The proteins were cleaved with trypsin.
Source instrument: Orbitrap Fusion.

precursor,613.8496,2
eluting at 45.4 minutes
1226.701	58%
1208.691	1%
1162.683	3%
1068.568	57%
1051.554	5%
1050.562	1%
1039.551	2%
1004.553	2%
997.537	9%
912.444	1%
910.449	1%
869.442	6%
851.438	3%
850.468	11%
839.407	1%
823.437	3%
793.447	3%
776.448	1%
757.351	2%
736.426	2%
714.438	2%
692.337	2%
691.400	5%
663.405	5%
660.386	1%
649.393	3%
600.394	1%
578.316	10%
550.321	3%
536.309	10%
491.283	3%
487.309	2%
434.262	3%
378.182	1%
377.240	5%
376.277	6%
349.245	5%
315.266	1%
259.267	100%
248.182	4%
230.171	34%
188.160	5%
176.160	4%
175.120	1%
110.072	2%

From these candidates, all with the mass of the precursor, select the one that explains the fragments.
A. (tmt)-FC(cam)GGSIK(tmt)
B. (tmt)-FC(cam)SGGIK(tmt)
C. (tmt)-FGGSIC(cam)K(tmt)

C, namely (tmt)-FGGSIC(cam)K(tmt). Matched b and y ions per candidate: 4 for A, 4 for B and 12 for C.

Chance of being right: 99%
Peak labels:
m/z 230.171: whole tag
m/z 349.245: a1
m/z 376.277: y1
m/z 377.240: b1
m/z 434.262: b2
m/z 491.283: b3
m/z 536.309: y2
m/z 550.321: a4
m/z 578.316: b4
m/z 649.393: y3
m/z 663.405: a5
m/z 691.400: b5
m/z 736.426: y4
m/z 793.447: y5
m/z 823.437: a6
m/z 850.468: y6
m/z 851.438: b6
m/z 1226.701: prec
Likely co-fragmented peptide: (tmt)-SAVINTLHNASQK(tmt) (3+, m/z 614.35): b3 487.309, b4 600.394, b5 714.438, y5 776.448